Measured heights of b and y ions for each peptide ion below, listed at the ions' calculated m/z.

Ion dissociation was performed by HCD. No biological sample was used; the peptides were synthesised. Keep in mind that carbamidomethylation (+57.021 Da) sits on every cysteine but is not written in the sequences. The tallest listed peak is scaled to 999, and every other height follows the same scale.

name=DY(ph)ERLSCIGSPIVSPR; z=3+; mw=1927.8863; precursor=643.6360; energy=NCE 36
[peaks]
* 175.119   180 <y(1)>
* 272.172   80 <y(2)>
* 334.708   280 <y(6)++>
* 359.064   90 <b(2)>
* 359.204   200 <y(3)>
* 422.665   40 <b(6)++>
* 458.272   689 <y(4)>
* 502.681   30 <b(7)++>
* 571.356   320 <y(5)>
* 644.208   40 <b(4)>
* 668.409   999 <y(6)>
* 755.441   150 <y(7)>
* 757.292   120 <b(5)>
* 785.922   50 <y(14)++>
* 812.462   519 <y(8)>
* 844.324   110 <b(6)>
* 925.547   40 <y(9)>
* 1004.354   230 <b(7)>
* 1117.438   40 <b(8)>
* 1174.460   100 <b(9)>

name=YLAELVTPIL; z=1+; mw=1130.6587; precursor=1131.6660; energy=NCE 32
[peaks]
* 245.186   140 <y(2)>
* 277.155   500 <b(2)>
* 342.239   639 <y(3)>
* 348.192   390 <b(3)>
* 443.286   579 <y(4)>
* 477.234   999 <b(4)>
* 590.318   549 <b(5)>
* 689.387   240 <b(6)>
* 790.435   170 <b(7)>
* 887.487   70 <b(8)>
* 1000.571   20 <b(9)>

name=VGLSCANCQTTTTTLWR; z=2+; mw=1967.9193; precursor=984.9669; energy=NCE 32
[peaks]
* 157.097   100 <b(2)>
* 175.119   549 <y(1)>
* 270.181   200 <b(3)>
* 357.213   160 <b(4)>
* 361.198   659 <y(2)>
* 474.282   450 <y(3)>
* 517.244   80 <b(5)>
* 575.330   460 <y(4)>
* 588.281   90 <b(6)>
* 676.378   500 <y(5)>
* 702.324   80 <b(7)>
* 777.425   559 <y(6)>
* 806.864   30 <y(13)++>
* 850.380   40 <y(14)++>
* 862.355   50 <b(8)>
* 878.473   759 <y(7)>
* 979.521   999 <y(8)>
* 990.413   40 <b(9)>
* 1107.579   749 <y(9)>
* 1267.610   839 <y(10)>
* 1381.653   849 <y(11)>
* 1452.690   579 <y(12)>
* 1612.721   270 <y(13)>
* 1699.753   150 <y(14)>

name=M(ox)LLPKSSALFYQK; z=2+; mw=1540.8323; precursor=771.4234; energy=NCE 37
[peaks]
* 147.113   450 <y(1)>
* 261.127   999 <b(2)>
* 275.171   190 <y(2)>
* 374.211   839 <b(3)>
* 438.235   280 <y(3)>
* 471.264   190 <b(4)>
* 536.295   80 <y(9)++>
* 585.303   410 <y(4)>
* 634.341   80 <b(11)++>
* 698.387   130 <y(5)>
* 769.424   90 <y(6)>
* 844.460   90 <b(8)>
* 856.456   140 <y(7)>
* 943.488   420 <y(8)>
* 1071.583   100 <y(9)>
* 1168.636   549 <y(10)>

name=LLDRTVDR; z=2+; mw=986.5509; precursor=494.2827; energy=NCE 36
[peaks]
* 175.119   999 <y(1)>
* 227.175   90 <b(2)>
* 290.146   50 <y(2)>
* 323.685   519 <y(5)++>
* 342.202   10 <b(3)>
* 381.199   60 <y(6)++>
* 389.214   50 <y(3)>
* 437.741   50 <y(7)++>
* 490.262   230 <y(4)>
* 498.303   50 <b(4)>
* 599.351   50 <b(5)>
* 698.420   60 <b(6)>
* 761.390   20 <y(6)>
* 813.446   519 <b(7)>

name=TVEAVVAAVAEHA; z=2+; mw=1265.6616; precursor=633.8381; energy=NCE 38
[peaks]
* 201.123   939 <b(2)>
* 227.114   999 <y(2)>
* 330.166   490 <b(3)>
* 356.156   270 <y(3)>
* 384.206   30 <y(8)++>
* 401.203   420 <b(4)>
* 427.194   450 <y(4)>
* 500.271   90 <b(5)>
* 526.262   200 <y(5)>
* 597.299   230 <y(6)>
* 668.336   350 <y(7)>
* 767.405   320 <y(8)>
* 866.473   110 <y(9)>
* 937.510   70 <y(10)>
* 1066.553   120 <y(11)>

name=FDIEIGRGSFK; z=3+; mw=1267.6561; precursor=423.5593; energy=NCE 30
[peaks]
* 147.113   320 <y(1)>
* 263.103   400 <b(2)>
* 294.181   70 <y(2)>
* 326.182   90 <y(6)++>
* 376.187   20 <b(3)>
* 381.213   10 <y(3)>
* 382.724   380 <y(7)++>
* 438.235   420 <y(4)>
* 447.246   679 <y(8)++>
* 503.788   979 <y(9)++>
* 561.301   999 <y(10)++>
* 651.357   589 <y(6)>
* 764.441   729 <y(7)>
* 893.484   819 <y(8)>
* 975.489   90 <b(9)>

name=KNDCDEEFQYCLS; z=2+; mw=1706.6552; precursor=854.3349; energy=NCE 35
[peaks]
* 219.134   273 <y(2)>
* 243.145   63 <b(2)>
* 358.172   116 <b(3)>
* 379.165   179 <y(3)>
* 446.161   95 <b(7)++>
* 518.203   74 <b(4)>
* 519.695   63 <b(8)++>
* 542.228   53 <y(4)>
* 583.725   53 <b(9)++>
* 633.230   242 <b(5)>
* 665.256   53 <b(10)++>
* 762.272   263 <b(6)>
* 891.315   999 <b(7)>
* 1038.383   442 <b(8)>
* 1166.442   526 <b(9)>
* 1329.505   126 <b(10)>

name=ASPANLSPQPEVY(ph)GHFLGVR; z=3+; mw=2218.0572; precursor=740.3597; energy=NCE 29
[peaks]
* 159.076   50 <b(2)>
* 175.119   60 <y(1)>
* 256.129   50 <b(3)>
* 327.166   40 <b(4)>
* 331.209   70 <y(3)>
* 364.714   30 <y(6)++>
* 393.224   10 <y(7)++>
* 441.209   40 <b(5)>
* 444.293   60 <y(4)>
* 514.739   50 <y(8)++>
* 554.293   100 <b(6)>
* 564.273   80 <y(9)++>
* 591.361   70 <y(5)>
* 641.325   30 <b(7)>
* 677.321   999 <y(11)++>
* 728.420   30 <y(6)>
* 785.442   110 <y(7)>
* 789.877   959 <y(13)++>
* 833.393   779 <y(14)++>
* 888.393   10 <b(16)++>
* 889.935   100 <y(15)++>
* 946.956   130 <y(16)++>
* 982.475   100 <y(17)++>
* 1028.471   130 <y(8)>
* 1031.001   30 <y(18)++>
* 1127.540   90 <y(9)>
* 1256.582   20 <y(10)>
* 1353.635   490 <y(11)>
* 1578.746   40 <y(13)>